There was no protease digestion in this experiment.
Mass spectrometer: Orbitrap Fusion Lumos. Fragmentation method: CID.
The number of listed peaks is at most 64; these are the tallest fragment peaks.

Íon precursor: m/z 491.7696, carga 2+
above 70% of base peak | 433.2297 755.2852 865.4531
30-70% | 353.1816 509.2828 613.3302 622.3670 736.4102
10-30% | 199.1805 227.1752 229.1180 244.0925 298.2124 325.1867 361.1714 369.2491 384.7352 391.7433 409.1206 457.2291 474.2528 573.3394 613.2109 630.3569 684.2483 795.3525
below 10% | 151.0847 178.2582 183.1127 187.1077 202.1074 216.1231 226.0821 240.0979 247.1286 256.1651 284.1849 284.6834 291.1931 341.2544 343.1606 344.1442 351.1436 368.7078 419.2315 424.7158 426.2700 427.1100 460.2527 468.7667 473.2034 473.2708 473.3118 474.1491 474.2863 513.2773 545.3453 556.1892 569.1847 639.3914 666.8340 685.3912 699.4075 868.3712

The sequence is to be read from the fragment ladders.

The uncharged mass of the precursor at m/z 491.7696 (2+) is 981.525 Da.

y series (read from the C-terminus; start 19.018, water plus a proton):
y2 247.1286: +228.1108 = a gap consistent with D + L/I, or E + V, or M + P
y3 361.1714: +114.0428 = N
y4 474.2528: +113.0814 = L/I
y5 630.3569: +156.1041 = R
Last y ion to whole peptide (MH+): 352.18 = a gap that this step does not resolve

Beginning at a proton (1.007), read the b ions from the N-terminus:
b 240.0979: +239.0906 = a gap that this step does not resolve
b 353.1816: +113.0837 = L/I
b 509.2828: +156.1012 = R
b 622.3670: +113.0842 = L/I
b 736.4102: +114.0432 = N
b 865.4531: +129.0429 = E
Mass difference, last b ion to MH+ minus H2O: 99.07 = V

The steps fix {239.0906}LRLNEV, where a mass stands for residues that they leave open. L is written for L/I.

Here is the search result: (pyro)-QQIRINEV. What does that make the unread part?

Gap 239.0906 -> (pyro)-QQ (239.091)
Peptide mass: 981.524 Da (calculated).

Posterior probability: 99%
Interpreted peaks: b7²⁺ at 433.2297, b7 at 865.4531, b5 at 622.3670, b6 at 736.4102, b4 at 509.2828, b3 at 353.1816, y5-NH3 at 613.3302, y3 at 361.1714, y5 at 630.3569, y4-NH3 at 457.2291, y4 at 474.2528, y2-H2O at 229.1180, a3 at 325.1867, internal NE at 244.0925, y2 at 247.1286, b2 at 240.0979, b6²⁺ at 368.7078, b7-NH3²⁺ at 424.7158, y3-NH3 at 344.1442, internal RINE at 513.2773, y3-H2O at 343.1606, internal NE-H2O at 226.0821